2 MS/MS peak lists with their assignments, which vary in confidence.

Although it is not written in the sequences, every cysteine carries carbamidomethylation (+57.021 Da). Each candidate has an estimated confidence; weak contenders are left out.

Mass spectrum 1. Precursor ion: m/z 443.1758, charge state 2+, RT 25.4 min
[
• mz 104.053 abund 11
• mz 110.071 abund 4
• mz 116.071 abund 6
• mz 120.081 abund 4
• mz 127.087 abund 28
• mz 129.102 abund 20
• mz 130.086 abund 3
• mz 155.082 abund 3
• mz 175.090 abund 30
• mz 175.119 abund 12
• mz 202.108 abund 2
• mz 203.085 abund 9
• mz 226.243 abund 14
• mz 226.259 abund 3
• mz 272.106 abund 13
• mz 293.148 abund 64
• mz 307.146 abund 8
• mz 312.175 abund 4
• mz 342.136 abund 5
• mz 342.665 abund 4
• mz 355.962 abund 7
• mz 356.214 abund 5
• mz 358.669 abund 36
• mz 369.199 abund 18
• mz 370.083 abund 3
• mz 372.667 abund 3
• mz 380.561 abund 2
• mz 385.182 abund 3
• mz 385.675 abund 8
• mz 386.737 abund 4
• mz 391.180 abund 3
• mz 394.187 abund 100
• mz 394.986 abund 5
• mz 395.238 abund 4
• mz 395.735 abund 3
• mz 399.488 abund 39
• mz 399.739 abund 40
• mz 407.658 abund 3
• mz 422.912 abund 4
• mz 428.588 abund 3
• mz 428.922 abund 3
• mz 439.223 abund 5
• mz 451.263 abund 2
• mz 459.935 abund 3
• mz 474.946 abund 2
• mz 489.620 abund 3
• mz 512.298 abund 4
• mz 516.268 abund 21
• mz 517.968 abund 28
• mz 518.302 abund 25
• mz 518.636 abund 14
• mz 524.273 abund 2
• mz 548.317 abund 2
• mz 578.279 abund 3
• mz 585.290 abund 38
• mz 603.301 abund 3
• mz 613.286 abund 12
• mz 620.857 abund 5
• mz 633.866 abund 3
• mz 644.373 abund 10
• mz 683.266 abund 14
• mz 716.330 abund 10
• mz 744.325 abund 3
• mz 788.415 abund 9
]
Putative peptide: AMS(ph)FGHR
Probability correct: 65%
Close rivals: AMS(ph)FHGR, 30%
The fragments do not clearly separate these candidates.
Explained peaks (first sequence): 104.053 (imm(M)) | 110.071 (imm(H)) | 120.081 (imm(F)) | 175.090 (a2) | 175.119 (y1) | 203.085 (b2) | 272.106 (b3-H3PO4) | 293.148 (y5-H3PO4^2+) | 312.175 (y2) | 342.136 (y5^2+) | 358.669 (y6-H3PO4^2+) | 369.199 (y3) | 370.083 (b3) | 394.187 (precursor-H3PO4^2+) | 407.658 (y6^2+) | 516.268 (y4) | 585.290 (y5-H3PO4) | 683.266 (y5) | 716.330 (y6-H3PO4)

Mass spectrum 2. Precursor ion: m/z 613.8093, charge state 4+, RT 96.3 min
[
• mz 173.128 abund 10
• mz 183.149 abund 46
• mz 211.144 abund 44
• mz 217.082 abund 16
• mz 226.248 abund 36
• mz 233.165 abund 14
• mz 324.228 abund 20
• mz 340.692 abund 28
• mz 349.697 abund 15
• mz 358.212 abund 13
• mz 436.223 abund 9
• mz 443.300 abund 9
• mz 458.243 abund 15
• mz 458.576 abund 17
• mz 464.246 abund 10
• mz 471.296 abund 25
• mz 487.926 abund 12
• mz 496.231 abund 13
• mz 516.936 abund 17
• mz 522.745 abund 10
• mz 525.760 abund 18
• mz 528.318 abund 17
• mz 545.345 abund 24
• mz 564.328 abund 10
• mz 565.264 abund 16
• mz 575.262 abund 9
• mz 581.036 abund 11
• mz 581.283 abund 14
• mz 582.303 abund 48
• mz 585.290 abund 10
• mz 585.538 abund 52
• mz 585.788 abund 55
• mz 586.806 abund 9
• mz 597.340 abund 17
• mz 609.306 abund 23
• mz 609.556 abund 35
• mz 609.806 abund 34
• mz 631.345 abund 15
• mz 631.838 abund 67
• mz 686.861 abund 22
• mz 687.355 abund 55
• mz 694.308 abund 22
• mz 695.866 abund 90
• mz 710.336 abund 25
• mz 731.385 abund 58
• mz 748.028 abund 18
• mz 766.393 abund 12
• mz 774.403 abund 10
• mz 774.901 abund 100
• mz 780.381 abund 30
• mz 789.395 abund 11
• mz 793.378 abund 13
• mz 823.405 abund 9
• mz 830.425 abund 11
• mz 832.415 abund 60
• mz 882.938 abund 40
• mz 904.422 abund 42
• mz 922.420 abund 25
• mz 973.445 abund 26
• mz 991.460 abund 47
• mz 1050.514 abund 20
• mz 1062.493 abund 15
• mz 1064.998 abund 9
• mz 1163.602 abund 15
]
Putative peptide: no confident match

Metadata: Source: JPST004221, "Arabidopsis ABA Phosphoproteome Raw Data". Sample source (organism): Arabidopsis thaliana. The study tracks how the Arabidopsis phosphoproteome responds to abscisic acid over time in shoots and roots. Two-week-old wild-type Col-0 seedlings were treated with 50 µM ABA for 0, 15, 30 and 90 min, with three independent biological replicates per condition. Cleavage enzyme: trypsin. Fragmentation was carried out by HCD, with Q Exactive as the instrument.